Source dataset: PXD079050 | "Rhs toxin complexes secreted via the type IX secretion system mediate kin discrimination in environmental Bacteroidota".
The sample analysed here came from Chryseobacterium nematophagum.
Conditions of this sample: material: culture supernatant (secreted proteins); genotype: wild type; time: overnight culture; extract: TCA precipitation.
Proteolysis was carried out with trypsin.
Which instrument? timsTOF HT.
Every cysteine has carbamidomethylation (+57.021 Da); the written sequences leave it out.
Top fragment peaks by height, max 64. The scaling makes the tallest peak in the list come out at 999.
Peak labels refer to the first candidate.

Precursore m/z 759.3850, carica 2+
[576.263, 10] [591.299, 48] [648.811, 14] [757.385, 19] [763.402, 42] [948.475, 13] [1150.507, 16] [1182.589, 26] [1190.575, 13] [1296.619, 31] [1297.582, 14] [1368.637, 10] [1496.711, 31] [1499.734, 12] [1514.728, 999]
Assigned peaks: 763.402 -> y6, 948.475 -> y8, 1190.575 -> y10
Top hit: VEVNQGQPQVEYK (prob. 0.90)
Monoisotopic mass: 1516.7522 Da
Cleavages seen: 3 of 12
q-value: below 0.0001
Protein match: Elongation factor G (fusA, A0A3M7LG00)
Species: Chryseobacterium nematophagum
Precursor neutral mass: 1516.755 Da
Order not fixed by the main ion series: V1-V3, N4-Q5, G6-Q7, P8-K13